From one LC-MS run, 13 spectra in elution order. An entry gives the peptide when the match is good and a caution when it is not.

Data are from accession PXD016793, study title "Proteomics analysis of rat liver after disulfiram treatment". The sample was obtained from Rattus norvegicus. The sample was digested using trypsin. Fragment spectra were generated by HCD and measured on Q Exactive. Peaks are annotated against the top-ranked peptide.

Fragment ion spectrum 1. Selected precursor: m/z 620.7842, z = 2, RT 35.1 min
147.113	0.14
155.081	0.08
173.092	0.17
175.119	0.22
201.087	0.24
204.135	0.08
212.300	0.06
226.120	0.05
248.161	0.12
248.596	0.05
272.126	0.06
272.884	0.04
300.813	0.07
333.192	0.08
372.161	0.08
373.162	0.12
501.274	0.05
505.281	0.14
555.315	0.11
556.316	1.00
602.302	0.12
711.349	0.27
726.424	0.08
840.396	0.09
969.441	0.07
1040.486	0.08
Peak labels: y1 +K at 147.113, y2 +W at 333.192, y5 +PSH(cam) at 711.349, y6 +E at 840.396, y7 +E at 969.441, y8 +A at 1040.486, b2 +EA at 201.087, b3 +A at 272.126, a2 at 173.092
Rank 1: EAAEEPSH(cam)WK, 70%
Neutral mass: 1239.554 Da

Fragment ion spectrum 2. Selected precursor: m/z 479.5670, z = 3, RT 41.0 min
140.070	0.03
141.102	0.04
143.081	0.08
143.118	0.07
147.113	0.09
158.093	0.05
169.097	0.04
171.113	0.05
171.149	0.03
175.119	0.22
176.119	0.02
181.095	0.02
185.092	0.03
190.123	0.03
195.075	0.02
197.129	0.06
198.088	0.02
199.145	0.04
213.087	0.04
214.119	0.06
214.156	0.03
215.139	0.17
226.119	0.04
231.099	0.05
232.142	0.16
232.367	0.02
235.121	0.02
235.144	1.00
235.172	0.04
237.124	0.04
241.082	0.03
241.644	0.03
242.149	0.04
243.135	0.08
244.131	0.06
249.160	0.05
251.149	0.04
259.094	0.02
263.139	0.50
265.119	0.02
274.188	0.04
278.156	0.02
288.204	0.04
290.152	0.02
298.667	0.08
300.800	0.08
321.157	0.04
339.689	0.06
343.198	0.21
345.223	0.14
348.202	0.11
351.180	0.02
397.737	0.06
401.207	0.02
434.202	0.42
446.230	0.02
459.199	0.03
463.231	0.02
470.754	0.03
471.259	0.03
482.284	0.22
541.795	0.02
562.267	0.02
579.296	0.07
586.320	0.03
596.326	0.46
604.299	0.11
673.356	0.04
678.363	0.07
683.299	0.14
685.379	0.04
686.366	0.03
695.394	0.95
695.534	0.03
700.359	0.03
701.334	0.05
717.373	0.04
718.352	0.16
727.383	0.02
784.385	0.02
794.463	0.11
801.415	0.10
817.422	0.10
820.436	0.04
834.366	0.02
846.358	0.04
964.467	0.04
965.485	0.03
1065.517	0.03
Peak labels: y1 +K at 147.113, y2 +D(-h2o) at 244.131, y3 +V at 343.198, y5 +KD at 586.320, y6 +N at 700.359, y7 +T at 801.415, y7^2 at 401.207, y8 +Y at 964.467, y9 +T at 1065.517, b2 +LE at 243.135, y2-H2O at 226.119, y7-NH3 at 784.385, b7-NH3 at 834.366, a2 at 215.139
Rank 1: LEETYTNKDVD(-h2o)K, 40%
Neutral mass: 1435.679 Da

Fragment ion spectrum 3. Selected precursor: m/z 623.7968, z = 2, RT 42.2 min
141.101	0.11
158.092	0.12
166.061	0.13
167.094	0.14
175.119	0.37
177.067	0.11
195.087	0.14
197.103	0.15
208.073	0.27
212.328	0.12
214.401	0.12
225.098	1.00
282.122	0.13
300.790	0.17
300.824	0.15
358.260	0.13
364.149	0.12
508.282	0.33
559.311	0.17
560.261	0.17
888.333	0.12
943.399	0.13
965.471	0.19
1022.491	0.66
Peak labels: y1 +R at 175.119, y8 at 965.471, y9 +G at 1022.491, b2 +SH at 225.098, b3 +G at 282.122, y1-NH3 at 158.092, a2 at 197.103, internal HG-CO at 167.094, internal HG at 195.087
Rank 1: SHGQDYLVGN(deam)R, 75%
Neutral mass: 1245.579 Da

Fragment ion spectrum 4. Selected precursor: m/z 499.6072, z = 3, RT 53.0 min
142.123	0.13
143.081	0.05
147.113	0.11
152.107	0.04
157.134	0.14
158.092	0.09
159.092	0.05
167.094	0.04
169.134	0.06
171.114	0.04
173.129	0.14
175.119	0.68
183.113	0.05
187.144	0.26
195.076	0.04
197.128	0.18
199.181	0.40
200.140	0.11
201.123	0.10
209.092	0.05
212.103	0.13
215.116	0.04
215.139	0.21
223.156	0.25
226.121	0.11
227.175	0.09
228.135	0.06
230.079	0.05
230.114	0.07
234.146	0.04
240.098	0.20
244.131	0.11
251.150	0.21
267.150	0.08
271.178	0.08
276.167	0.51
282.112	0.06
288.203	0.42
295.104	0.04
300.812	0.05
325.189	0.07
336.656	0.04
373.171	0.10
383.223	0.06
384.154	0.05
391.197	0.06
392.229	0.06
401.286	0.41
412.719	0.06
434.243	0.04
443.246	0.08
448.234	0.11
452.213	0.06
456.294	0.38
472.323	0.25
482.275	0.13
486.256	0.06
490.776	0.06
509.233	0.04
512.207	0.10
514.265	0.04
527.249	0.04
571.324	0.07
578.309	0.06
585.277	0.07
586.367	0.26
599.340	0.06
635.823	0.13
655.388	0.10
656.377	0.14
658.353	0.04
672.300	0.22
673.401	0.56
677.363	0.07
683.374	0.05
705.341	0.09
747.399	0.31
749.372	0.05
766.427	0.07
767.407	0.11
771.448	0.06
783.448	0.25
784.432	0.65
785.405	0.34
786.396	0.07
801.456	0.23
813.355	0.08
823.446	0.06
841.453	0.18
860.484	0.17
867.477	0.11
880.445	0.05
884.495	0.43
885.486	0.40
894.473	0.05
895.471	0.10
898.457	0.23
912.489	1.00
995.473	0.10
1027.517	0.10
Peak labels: y1 +R at 175.119, y2 +T at 276.167, y3 +D at 391.197, y4 +H(cam) at 585.277, y5 +S at 672.300, y5^2 at 336.656, y8 +EII at 1027.517, y8^2 at 514.265, y9^2 +K at 578.309, y10^2 +D at 635.823, b2 +LI at 227.175, b5 +DKE at 599.340, y1-NH3 at 158.092, a2 at 199.181, internal DKE at 373.171, internal IDKE at 486.256
Rank 1: LIDKEIISH(cam)DTR, 90%
Calculated mass: 1495.7995 Da; Error: +0.2 ppm; Intensity explained: 18%; Protein: NADH-cytochrome b5 reductase 3 (Cyb5r3, P20070); Protein positions: 47-58; Species: Rattus norvegicus; Neutral mass: 1495.800 Da; Residues whose order the peaks leave open: none

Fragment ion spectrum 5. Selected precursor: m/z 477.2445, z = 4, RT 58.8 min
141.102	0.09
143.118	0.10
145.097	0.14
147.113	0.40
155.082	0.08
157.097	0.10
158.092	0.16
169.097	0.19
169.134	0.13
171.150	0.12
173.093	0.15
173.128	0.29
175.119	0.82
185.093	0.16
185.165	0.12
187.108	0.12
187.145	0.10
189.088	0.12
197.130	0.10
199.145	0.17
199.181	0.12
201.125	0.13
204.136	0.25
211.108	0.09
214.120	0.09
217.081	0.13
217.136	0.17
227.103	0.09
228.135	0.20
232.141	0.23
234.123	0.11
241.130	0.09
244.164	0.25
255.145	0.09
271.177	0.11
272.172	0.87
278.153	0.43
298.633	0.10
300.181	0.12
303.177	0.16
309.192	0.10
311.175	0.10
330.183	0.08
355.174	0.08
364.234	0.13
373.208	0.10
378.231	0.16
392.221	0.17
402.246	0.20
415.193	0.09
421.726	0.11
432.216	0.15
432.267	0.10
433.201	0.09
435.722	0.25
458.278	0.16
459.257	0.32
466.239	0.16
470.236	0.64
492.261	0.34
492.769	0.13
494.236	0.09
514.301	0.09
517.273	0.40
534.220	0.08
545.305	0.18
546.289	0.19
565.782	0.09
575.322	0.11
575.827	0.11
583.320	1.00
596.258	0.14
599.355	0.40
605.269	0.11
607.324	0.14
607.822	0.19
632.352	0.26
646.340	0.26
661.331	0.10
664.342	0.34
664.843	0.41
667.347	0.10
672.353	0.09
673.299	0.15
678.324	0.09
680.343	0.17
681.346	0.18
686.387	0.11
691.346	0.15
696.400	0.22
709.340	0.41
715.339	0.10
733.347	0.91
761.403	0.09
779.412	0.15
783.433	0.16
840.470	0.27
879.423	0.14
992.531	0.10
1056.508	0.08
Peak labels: y1 +K at 147.113, y2 +G at 204.136, y4 +NN at 432.216, y5 +I at 545.305, y6 +T at 646.340, b7^2 at 435.722, b8^2 +I at 492.261, b9^2 +M(ox) at 565.782, y2-NH3 at 187.108, y4-NH3 at 415.193
Rank 1: ERRDEIAIM(ox)ETINNGK as its M+1 isotope, 85%
Calculated mass: 1903.9422 Da; Intensity explained: 11%; Protein: 4-trimethylaminobutyraldehyde dehydrogenase (Aldh9a1, Q9JLJ3); Protein positions: 86-101; Species: Rattus norvegicus; Neutral mass: 1904.949 Da (M+1 peak); Residues whose order the peaks leave open: E1-A7

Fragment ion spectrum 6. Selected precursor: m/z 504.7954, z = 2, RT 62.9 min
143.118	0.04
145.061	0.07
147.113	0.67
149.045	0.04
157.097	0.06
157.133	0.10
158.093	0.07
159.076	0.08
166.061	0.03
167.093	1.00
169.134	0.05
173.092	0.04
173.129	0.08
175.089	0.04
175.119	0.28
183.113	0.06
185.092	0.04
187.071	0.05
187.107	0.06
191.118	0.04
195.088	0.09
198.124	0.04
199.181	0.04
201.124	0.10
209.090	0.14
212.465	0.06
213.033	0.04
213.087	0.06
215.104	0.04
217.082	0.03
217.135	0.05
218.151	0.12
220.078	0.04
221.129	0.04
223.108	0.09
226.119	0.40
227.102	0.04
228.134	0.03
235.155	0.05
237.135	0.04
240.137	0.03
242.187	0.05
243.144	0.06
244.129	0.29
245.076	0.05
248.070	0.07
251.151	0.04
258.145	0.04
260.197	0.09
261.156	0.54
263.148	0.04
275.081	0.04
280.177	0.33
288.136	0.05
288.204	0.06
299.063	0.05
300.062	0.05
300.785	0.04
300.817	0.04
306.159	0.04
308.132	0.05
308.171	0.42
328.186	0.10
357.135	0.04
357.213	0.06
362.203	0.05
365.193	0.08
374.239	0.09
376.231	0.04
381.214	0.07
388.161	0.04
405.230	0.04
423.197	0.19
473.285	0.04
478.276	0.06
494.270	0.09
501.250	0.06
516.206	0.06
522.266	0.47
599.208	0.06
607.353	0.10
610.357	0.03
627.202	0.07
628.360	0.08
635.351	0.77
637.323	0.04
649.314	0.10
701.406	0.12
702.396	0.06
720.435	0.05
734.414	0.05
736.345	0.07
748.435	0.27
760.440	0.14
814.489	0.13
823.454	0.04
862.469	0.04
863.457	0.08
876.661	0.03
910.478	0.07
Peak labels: y1 +K at 147.113, y2 +N at 261.156, y3 +I at 374.239, b2 +H(cam)I at 308.171, b3 +D at 423.197, b4 +V at 522.266, b5 +L at 635.351, b6 +I at 748.435, b7 +N at 862.469, y2-H2O at 243.144, y2-NH3 at 244.129, y3-NH3 at 357.213, a1 at 167.093, a2 at 280.177, a4 at 494.270, a5 at 607.353, a6 at 720.435, internal DV-CO at 187.107, internal DV at 215.104, internal IN at 228.134, internal IDV at 328.186
Rank 1: H(cam)IDVLINK, 65%; else (cam)-HIDVLINK, 25%
Protein: Sterol carrier protein 2 (Scp2, P11915); Protein positions: 143-150; Species: Rattus norvegicus; Neutral mass: 1007.576 Da

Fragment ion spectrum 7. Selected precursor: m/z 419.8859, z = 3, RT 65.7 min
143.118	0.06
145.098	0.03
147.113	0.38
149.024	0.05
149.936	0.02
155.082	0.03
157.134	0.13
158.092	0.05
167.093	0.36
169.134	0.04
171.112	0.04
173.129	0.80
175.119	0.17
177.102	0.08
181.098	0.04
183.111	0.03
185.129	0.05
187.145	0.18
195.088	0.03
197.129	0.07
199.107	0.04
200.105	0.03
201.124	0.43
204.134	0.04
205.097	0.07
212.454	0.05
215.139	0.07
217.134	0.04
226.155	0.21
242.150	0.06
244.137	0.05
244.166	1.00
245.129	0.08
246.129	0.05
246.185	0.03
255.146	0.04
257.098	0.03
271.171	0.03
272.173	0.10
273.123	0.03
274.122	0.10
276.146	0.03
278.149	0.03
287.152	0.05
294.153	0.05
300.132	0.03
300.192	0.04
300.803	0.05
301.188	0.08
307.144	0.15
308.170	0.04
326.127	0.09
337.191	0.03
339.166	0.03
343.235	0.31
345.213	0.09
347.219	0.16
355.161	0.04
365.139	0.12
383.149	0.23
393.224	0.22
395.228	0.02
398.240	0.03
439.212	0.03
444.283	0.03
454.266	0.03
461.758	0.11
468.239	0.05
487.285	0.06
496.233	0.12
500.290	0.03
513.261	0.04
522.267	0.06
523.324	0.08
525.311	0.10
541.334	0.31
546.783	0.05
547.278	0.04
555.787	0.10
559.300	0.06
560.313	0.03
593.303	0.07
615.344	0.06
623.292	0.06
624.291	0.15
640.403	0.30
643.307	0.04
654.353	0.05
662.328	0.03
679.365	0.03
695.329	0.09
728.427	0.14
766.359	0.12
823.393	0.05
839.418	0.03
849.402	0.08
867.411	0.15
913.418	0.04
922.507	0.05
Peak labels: y1 +K at 147.113, y2 +P at 244.166, y3 +T at 345.213, y5 +AA at 487.285, y6 +Q at 615.344, y7 +L at 728.427, y8 +H(cam) at 922.507, y8^2 at 461.758, y10^2 +GM at 555.787, b2 +FG at 205.097, b5 +MH(cam)L at 643.307, b8 +QAA at 913.418, y2-H2O at 226.155, y4-H2O at 398.240, y10-H2O^2 at 546.783, y10-NH3^2 at 547.278, a2 at 177.102, internal GMH(cam) at 383.149, internal MH(cam)L at 439.212, internal GMH(cam)L at 496.233
Rank 1: FGMH(cam)LQAATPK, 75%
Neutral mass: 1256.636 Da

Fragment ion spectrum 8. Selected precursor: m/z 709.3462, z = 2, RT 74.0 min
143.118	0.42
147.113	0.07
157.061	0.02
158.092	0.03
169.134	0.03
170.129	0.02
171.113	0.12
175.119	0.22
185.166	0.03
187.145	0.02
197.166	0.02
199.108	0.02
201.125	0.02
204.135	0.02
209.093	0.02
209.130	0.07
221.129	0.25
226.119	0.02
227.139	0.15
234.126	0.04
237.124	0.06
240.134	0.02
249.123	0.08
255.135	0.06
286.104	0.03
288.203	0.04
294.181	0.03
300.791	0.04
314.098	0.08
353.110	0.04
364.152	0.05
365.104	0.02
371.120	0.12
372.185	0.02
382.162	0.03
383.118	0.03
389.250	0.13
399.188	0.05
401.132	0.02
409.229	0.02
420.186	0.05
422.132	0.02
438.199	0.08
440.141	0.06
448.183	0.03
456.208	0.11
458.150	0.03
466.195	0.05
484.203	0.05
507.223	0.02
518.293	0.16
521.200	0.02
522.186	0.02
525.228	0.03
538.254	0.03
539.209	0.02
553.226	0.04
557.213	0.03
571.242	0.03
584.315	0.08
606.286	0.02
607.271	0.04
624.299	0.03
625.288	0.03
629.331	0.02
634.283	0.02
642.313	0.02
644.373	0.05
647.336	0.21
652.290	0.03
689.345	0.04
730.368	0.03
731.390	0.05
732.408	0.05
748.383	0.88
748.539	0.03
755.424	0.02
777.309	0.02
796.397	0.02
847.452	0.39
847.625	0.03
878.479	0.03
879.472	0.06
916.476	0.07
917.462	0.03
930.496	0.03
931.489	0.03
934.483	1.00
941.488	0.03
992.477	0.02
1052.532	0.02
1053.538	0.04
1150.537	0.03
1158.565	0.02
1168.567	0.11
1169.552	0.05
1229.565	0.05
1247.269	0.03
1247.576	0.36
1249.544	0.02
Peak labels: y1 +R at 175.119, y2 +L at 288.203, y3 +T at 389.250, y4 +E at 518.293, y5 +E at 647.336, y6 +T at 748.383, y7 +V at 847.452, y8 +S at 934.483, y11 +N(-nh3)SE at 1247.576, b2 +GL at 171.113, b5 +N(-nh3)SE at 484.203, y1-NH3 at 158.092, y5-H2O at 629.331, y6-H2O at 730.368, y8-H2O at 916.476, y8-NH3 at 917.462, y11-H2O at 1229.565, b5-H2O at 466.195, b6-H2O at 553.226, b7-H2O at 652.290, a2 at 143.118, a3 at 240.134, a5 at 456.208, internal VT at 201.125, internal N(-nh3)SE at 314.098, internal N(-nh3)SES at 401.132
Rank 1: GLN(-nh3)SESVTEETLR, 60%
Neutral mass: 1416.678 Da

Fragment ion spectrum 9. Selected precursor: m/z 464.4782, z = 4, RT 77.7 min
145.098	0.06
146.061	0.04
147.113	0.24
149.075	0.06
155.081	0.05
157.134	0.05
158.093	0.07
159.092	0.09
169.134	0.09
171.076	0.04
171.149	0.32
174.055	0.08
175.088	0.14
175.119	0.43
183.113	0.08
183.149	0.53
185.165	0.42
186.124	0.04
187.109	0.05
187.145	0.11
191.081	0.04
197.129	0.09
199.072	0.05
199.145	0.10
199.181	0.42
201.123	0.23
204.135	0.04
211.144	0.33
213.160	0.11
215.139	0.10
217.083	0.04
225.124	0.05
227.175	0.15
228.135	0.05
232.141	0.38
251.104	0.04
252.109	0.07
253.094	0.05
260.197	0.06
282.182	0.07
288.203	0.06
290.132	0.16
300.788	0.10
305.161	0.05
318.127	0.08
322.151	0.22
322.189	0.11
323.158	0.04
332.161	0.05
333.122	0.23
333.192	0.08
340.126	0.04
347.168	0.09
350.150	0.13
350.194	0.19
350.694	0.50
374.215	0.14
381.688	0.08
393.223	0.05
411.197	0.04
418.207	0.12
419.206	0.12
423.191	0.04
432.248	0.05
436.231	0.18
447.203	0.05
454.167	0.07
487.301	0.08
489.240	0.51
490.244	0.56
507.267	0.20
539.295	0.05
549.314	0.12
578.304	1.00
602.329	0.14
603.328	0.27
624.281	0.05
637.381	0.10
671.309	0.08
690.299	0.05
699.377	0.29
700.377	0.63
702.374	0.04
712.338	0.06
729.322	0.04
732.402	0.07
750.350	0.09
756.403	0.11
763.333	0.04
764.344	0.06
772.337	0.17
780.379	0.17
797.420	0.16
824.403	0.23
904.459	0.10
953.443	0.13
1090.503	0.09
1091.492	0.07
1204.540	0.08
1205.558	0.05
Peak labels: y1 +R at 175.119, y2 +F at 322.189, y3 +N at 436.231, y4 +L at 549.314, y6 +GW(diox) at 824.403, y7 +E at 953.443, y8 +H at 1090.503, y9 +N at 1204.540, y10^2 +H at 671.309, y12^2 +SD at 772.337, b2 +IV at 213.160, y1-NH3 at 158.093, y2-NH3 at 305.161, y3-NH3 at 419.206, y5-NH3 at 750.350, y12-H2O^2 at 763.333, a2 at 185.165, immonium W at 159.092
Rank 1: IVVSDHNHEGW(diox)LNFR, 90%
Calculated mass: 1853.8809 Da; Error: +1.5 ppm; Intensity explained: 18%; Neutral mass: 1853.884 Da; Residues whose order the peaks leave open: I1-V2, S4-D5, G10-W11

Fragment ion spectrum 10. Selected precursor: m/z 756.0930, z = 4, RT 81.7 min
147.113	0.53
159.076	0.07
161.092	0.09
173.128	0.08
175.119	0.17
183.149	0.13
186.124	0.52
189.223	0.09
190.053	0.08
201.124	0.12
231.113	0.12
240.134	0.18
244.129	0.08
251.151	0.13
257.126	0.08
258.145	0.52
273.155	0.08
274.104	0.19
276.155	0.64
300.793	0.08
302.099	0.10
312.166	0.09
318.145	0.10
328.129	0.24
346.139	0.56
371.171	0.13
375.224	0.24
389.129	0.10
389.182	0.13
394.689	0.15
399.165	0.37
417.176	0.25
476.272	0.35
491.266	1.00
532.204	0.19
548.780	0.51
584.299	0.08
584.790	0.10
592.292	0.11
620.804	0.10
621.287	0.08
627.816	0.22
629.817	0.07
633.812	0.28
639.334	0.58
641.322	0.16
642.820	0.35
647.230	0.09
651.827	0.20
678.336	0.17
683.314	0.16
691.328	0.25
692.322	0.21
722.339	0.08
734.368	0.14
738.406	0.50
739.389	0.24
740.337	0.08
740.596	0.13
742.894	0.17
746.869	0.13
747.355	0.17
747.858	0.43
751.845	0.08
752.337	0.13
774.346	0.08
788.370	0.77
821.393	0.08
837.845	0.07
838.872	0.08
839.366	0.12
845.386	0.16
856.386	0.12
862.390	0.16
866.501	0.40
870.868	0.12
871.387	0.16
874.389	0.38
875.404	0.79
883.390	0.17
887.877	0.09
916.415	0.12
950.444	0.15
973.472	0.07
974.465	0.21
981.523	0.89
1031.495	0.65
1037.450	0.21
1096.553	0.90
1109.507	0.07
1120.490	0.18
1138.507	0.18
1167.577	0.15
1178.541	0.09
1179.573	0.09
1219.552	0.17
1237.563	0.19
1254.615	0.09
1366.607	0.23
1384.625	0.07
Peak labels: y1 +R at 175.119, y6 at 691.328, y7 +P at 788.370, y7^2 at 394.689, y8 +S at 875.404, y9 +V at 974.465, y10 +G at 1031.495, y12^2 +LH at 641.322, y17^2 at 887.877, y25^3 at 883.390, b17^2 at 870.868, a2 at 161.092, p-NH3^4 at 751.845
Rank 1: TSGKPIAATM(ox)C(cam)IGPEGDLHGVSPGEC(cam)AVR plus a calcium ion in place of two protons (+37.947 Da), site not determined, 35%
Neutral mass: 3020.343 Da

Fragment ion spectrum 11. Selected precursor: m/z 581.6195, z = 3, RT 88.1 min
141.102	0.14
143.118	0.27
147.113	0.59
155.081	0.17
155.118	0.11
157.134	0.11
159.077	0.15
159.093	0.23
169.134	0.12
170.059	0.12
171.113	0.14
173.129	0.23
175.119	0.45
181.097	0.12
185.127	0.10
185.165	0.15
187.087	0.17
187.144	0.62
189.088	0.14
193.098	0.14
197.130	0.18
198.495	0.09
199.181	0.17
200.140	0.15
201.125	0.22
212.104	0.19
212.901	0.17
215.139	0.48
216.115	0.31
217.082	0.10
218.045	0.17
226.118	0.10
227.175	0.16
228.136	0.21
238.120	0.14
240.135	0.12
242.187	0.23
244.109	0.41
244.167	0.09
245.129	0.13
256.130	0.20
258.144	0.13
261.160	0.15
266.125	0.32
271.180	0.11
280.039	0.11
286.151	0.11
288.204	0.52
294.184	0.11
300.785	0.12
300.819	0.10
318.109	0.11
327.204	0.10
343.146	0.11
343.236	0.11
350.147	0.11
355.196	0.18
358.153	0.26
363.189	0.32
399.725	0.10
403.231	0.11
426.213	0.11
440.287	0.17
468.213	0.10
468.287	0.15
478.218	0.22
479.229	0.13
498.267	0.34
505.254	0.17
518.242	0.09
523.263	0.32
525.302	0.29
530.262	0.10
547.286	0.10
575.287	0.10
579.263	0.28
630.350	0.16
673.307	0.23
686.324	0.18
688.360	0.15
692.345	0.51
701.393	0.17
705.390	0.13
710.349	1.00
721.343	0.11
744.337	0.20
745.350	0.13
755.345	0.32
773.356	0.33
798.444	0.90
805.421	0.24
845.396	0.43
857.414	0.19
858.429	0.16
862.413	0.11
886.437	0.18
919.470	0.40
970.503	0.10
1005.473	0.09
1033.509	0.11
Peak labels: y1 +K at 147.113, y4 +HS(fo)V at 498.267, y6 +PD at 710.349, y7 +F at 857.414, y8 +L at 970.503, b2 +HQ at 266.125, b5 +GSL at 523.263, b6 +Y at 686.324, b7 +S at 773.356, b8 +L at 886.437, b9 +F at 1033.509, b5-H2O at 505.254, b7-H2O at 755.345, internal GSL-H2O at 240.135, internal GSL at 258.144, internal PDH at 350.147
Rank 1: HQGSLYSLFPDHS(fo)VK, 70%; else HQGSLYSLFPDHSVK(fo), 15%
Protein: Regucalcin (Rgn, Q03336); Protein positions: 130-144; Species: Rattus norvegicus; Neutral mass: 1741.837 Da

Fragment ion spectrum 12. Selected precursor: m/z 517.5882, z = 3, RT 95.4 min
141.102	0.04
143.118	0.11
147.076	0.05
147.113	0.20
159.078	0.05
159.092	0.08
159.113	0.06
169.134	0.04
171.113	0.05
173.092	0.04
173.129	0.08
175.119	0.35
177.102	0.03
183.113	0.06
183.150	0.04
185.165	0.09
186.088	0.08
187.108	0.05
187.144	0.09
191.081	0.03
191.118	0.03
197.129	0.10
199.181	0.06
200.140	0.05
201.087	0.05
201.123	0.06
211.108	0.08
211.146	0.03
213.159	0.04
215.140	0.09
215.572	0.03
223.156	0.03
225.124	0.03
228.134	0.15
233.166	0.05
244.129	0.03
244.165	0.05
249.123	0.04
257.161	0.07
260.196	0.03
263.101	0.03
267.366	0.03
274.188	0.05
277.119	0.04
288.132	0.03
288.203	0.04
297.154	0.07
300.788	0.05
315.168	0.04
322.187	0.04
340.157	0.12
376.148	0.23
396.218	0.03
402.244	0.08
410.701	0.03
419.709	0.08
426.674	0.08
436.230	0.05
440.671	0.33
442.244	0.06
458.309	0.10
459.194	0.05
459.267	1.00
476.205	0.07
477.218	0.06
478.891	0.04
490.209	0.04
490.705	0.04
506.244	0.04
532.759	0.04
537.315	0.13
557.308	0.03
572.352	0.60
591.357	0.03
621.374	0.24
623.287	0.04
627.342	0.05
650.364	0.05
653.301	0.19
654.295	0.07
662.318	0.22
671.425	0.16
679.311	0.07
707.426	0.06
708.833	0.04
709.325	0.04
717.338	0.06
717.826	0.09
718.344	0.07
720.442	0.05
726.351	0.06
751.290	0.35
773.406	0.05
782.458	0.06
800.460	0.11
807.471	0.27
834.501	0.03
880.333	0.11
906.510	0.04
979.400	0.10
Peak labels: y1 +R at 175.119, y2 +V at 274.188, y3 +Q at 402.244, y4 +G at 459.267, y5 +I at 572.352, y6 +V at 671.425, y7 +E at 800.460, y8^2 +D(ca) at 477.218, y11^2 +QEI at 662.318, y12^2 +Q at 726.351, b2 +VQ at 228.134, b6 at 751.290, b7 +E at 880.333, b8 +V at 979.400, y2-NH3 at 257.161, y4-NH3 at 442.244, y7-H2O at 782.458, y11-H2O^2 at 653.301, y12-H2O^2 at 717.338, y12-NH3^2 at 717.826, b2-NH3 at 211.108, a2 at 200.140, internal IG-CO at 143.118, internal IG at 171.113, internal VI-CO at 185.165, internal GQ at 186.088, internal VI at 213.159
Rank 1: VQQEIDEVIGQVR with a calcium ion in place of two protons (+37.947 Da) (unlocalised), 90%
Neutral mass: 1549.743 Da

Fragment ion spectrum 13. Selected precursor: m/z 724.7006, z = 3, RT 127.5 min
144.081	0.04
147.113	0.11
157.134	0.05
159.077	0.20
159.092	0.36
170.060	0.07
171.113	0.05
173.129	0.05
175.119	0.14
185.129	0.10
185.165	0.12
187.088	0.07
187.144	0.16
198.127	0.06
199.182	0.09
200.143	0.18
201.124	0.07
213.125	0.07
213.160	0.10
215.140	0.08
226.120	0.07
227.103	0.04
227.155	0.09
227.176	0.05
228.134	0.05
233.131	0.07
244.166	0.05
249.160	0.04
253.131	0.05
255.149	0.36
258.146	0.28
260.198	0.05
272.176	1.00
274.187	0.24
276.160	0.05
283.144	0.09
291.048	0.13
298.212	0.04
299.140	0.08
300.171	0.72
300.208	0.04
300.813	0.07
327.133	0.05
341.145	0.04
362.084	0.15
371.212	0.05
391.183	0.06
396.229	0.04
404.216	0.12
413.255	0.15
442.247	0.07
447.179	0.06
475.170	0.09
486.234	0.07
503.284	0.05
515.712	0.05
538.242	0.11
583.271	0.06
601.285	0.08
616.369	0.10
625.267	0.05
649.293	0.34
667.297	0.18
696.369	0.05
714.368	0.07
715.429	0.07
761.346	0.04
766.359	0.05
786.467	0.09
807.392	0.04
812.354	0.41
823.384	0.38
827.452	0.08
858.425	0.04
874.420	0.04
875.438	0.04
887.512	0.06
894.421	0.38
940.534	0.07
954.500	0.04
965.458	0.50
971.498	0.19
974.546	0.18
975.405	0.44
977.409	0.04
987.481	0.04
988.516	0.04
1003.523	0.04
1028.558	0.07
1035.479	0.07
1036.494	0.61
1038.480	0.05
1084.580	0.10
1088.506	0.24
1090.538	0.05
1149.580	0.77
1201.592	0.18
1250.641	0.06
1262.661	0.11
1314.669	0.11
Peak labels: y1 +R at 175.119, y2 +V at 274.187, y4 +DD(-h2o) at 486.234, y5 +Y at 649.293, y6 +Y at 812.354, y7 +Y at 975.405, y8 +L at 1088.506, y9 +L at 1201.592, y10 +L at 1314.669, b2 +SA at 159.077, b3 +V at 258.146, b8 at 858.425, b9 +L at 971.498, b10 +L at 1084.580
Rank 1: SAVLEDDKLLLYYYDD(-h2o)VR, 45%; else SAVLEDDKLLLYYYD(-h2o)DVR, 45%
Protein: Long-chain-fatty-acid--CoA ligase 1 (Acsl1, P18163); Protein positions: 74-91; Species: Rattus norvegicus; Neutral mass: 2171.080 Da